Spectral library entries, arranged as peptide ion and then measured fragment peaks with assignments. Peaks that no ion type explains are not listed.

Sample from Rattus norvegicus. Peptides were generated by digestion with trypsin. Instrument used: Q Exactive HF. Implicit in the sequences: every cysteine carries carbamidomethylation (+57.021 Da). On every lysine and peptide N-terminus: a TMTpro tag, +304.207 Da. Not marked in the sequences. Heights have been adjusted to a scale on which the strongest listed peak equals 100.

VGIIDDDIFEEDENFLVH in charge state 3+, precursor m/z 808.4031
110.071 9 imm(H)
120.081 37 imm(F)
156.077 25 y1
201.123 3 ID-CO internal
229.118 6 ID internal
231.061 6 DD internal
249.123 7 FE-CO internal
255.145 11 y2
277.118 7 FE internal
305.214 4 intact tag
344.145 3 IDD internal
346.088 10 DDD internal
359.120 3 DEN internal
368.229 6 y3
375.203 3 NFL internal
404.283 14 b1
459.172 7 IDDD internal
461.304 15 b2
506.188 4 DENF internal
515.297 3 y4
546.393 6 a3
574.388 56 b3
629.340 3 y5
687.472 27 b4
758.384 4 y6
802.499 9 b5
873.409 6 y7
917.526 8 b6
1002.452 7 y8
1032.553 100 b7
1117.644 3 a8
1131.495 7 y9
1145.638 16 b8
1278.564 8 y10
Probability: 0.99

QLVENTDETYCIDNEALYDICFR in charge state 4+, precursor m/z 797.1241
120.081 34 imm(F)
136.076 49 imm(Y)
175.119 12 y1
433.273 38 b1
482.218 19 y3
546.359 85 b2
595.302 45 y4
645.426 78 b3
710.330 52 y5
774.468 53 b4
873.392 100 y6
888.511 21 b5
986.477 54 y7
989.560 18 b6
1057.514 44 y8
1233.629 12 b8
1316.661 27 b9-H2O
1415.627 17 y11
Probability: 0.99

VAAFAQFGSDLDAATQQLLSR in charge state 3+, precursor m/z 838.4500
120.081 76 imm(F)
175.119 12 y1
200.103 10 AQ internal
262.151 19 y2
375.235 12 y3
404.283 16 b1
407.156 10 FGSD internal
475.320 15 b2
488.319 9 y4
546.357 59 b3
616.378 12 y5
693.425 100 b4
744.436 16 y6
764.462 83 b5
845.483 38 y7
864.526 6 a6
892.521 76 b6
916.521 45 y8
987.558 50 y9
1039.589 23 b7
1096.610 8 b8
1102.585 61 y10
1215.670 24 y11
1298.670 8 b10
1330.696 15 y12
1417.728 13 y13
1456.736 8 y14-H2O
1474.749 31 y14
1621.820 12 y15
Probability: 0.99